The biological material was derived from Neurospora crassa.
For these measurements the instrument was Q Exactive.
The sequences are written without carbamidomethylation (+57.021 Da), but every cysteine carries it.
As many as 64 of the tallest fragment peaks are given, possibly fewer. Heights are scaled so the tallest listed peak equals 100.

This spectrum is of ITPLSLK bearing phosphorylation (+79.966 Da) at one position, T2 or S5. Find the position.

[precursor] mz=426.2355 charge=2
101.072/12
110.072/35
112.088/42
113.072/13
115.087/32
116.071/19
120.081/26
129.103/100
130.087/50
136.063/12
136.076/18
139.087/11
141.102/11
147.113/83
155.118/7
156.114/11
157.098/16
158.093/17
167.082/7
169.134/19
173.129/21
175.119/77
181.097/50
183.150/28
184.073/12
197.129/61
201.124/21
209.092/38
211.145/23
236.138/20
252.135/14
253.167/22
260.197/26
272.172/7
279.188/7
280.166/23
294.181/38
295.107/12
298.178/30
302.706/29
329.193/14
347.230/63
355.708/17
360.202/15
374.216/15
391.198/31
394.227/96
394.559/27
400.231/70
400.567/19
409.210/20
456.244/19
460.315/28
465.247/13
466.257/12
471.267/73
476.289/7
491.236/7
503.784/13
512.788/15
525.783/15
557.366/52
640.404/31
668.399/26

The peptide is IT[Phospho]PLSLK; the site is T2. Compatible with y3 at 347.230, y4 at 460.315 and y5 at 557.366: T2. Not compatible: S5.

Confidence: secure
Ions assigned:
129.103 y1-18
130.087 y1-17
147.113 y1
197.129 b2-98
260.197 y2
279.188 y5^2
280.166 int. PLS-18
294.181 b3-98
295.107 b2
298.178 int. PLS
347.230 y3
460.315 y4
557.366 y5
640.404 y6-98